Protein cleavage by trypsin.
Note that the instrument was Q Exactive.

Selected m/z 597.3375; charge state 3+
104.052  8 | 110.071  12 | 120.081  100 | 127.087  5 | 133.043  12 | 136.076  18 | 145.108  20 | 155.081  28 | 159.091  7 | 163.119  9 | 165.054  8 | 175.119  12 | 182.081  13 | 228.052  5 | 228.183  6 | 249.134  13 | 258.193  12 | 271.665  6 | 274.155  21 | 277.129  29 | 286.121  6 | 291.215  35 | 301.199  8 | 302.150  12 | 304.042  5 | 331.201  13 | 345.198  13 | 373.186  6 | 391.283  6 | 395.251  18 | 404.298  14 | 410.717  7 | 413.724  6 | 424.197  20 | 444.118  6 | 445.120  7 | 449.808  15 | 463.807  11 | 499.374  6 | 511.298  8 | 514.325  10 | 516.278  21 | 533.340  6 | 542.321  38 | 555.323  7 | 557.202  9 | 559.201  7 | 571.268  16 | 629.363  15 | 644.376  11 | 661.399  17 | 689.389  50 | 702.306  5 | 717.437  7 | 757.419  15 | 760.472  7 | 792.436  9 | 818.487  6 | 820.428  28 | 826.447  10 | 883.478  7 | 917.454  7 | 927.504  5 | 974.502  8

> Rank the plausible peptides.
[iTRAQ4plex]-IEEIQC[Carbamidomethyl]LVQELK[iTRAQ4plex]
Confidence in the match: 99%
Also possible: -

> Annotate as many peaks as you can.
291.215 y1, 404.298 y2, 533.340 y3, 661.399 y4, 331.201 y4(2+), 760.472 y5, 258.193 b1, 516.278 b3, 629.363 b4, 757.419 b5, 917.454 b6, 644.376 y4-NH3, 133.043 Imm-C(cam), 145.108 tag ion

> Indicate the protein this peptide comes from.
Cilia- and flagella-associated protein 44 (Cfap44, E9Q5M6), residues 1214 to 1225.

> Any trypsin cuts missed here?
Missed sites: 0.